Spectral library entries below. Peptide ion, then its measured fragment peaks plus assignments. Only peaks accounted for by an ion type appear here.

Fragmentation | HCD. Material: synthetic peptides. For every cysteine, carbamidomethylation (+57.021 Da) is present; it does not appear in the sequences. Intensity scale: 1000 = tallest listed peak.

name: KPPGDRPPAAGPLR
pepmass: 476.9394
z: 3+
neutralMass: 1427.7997
moz: [112.09,115.09,143.08,155.08,158.09,175.12,208.14,209.13,226.15,270.11,329.16,368.23,389.73,401.89,425.25,426.21,434.24,442.28,467.78,513.31,523.26,525.29,553.81,584.35,593.33,593.82,602.33,641.85,642.35,650.86,681.40,761.43,778.46,1089.58]
relInt: [12,34,17,11,14,102,36,20,37,19,12,15,31,92,19,74,56,21,138,28,19,14,130,14,17,107,1000,17,49,239,32,17,193,18]
ion: ["immonium R-17","int. AA-28","int. AA","int. PG","y1-17","y1","b2-18","b2-17","b2","int. PGD","int. GDR","y3-17","y8^2+","y12^3+","y4-17","int. PGDR","y13^3+","y4","y9^2+","y5","int. PPGDR","y10^2+","y11^2+","y6","y12-18^2+","y12-17^2+","y12^2+","y13-18^2+","y13-17^2+","y13^2+","y7","y8-17","y8","y11-17"]
Assignment confidence: confident

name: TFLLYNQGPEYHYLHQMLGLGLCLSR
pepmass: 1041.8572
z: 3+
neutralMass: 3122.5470
moz: [101.07,110.07,120.08,133.04,136.08,175.12,199.18,221.13,227.10,227.18,233.16,245.13,249.12,249.16,261.16,262.15,273.13,277.16,278.11,284.12,301.13,331.14,344.20,362.21,375.24,390.17,414.21,464.20,475.29,535.26,648.35,705.37,818.46,875.48,899.46,981.00,981.50,988.56,1094.05,1119.60,1122.57,1178.07,1178.56,1247.66,1384.72,1497.80,1660.87,1797.93,1798.94]
relInt: [44,143,82,43,137,104,71,757,69,59,42,52,1000,60,66,32,38,40,46,51,76,37,70,435,39,34,49,39,33,50,32,147,48,248,46,30,51,142,38,223,50,43,96,183,232,143,98,29,54]
ion: ["immonium Q","immonium H","immonium F","immonium C(cam)","immonium Y","y1","int. LL-28","a2","int. PE","int. LL","int. FL-28","y2-17","b2","int. LY-28","int. FL","y2","int. YH-28","int. LY","int. YN","int. GPE","int. YH","int. GLC","b3-18","b3","y3","int. PEY","int. HYL","int. YHY","b4","y4","y5","y6","y7","y8","y15^2+","y16^2+","y16^2+ M+1","y9","y18^2+","y10","y19^2+","y20-17^2+","y20-17^2+ M+1","y11","y12","y13","y14","y15","y15 M+1"]
Assignment confidence: confident